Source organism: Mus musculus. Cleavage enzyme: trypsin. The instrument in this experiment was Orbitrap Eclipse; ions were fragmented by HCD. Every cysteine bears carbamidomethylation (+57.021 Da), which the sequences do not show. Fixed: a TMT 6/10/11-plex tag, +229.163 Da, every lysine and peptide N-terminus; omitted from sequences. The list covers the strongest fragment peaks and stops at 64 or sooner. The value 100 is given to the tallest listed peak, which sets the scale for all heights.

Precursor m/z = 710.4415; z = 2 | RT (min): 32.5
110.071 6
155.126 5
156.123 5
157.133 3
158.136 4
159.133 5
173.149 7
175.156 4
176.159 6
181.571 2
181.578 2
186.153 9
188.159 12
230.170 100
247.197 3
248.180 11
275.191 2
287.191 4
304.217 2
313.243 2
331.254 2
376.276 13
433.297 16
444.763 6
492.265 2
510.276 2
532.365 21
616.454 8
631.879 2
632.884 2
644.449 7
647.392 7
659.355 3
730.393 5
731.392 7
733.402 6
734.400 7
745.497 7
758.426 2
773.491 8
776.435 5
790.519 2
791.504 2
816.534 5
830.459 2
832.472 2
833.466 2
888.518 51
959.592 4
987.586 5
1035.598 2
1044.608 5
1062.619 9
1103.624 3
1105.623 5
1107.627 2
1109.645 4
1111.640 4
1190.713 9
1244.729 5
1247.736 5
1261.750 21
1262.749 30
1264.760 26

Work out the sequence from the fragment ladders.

The precursor appears at m/z 710.4415 with charge 2+; its neutral mass is 1418.868 Da.

The y ladder begins at 19.018 (water plus a proton) and is read from the C-terminus:
y1 376.276: +357.258 = K(+229.16)
y2 433.297: +57.021 = G
y3 532.365: +99.068 = V
y4 647.392: +115.027 = D
y5 776.435: +129.043 = E
Remaining mass between the last y ion and MH+: 643.44 = a gap, perhaps G + K(+229.16), after taking off the terminal +229.16

b series, N-terminal residue first, counted from a proton (1.007):
b1 287.191: +286.184 = G with the terminal +229.16
b2 644.449: +357.258 = K(+229.16)
b3 773.491: +129.042 = E
b4 888.518: +115.027 = D
b5 987.586: +99.068 = V
b6 1044.608: +57.022 = G
Gap from the last b ion to MH+ - H2O: 357.26 = K(+229.16)

The match is the peptide GKEDVGK. Its calculated mass is 1418.870 Da.

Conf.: 0.99
Interpreted peaks:
230.170 → tag ion
287.191 → b1
376.276 → y1
433.297 → y2
444.763 → b4²⁺
532.365 → y3
616.454 → a2
644.449 → b2
647.392 → y4
745.497 → a3
758.426 → y5-H2O
773.491 → b3
776.435 → y5
888.518 → b4
959.592 → a5
987.586 → b5
1044.608 → b6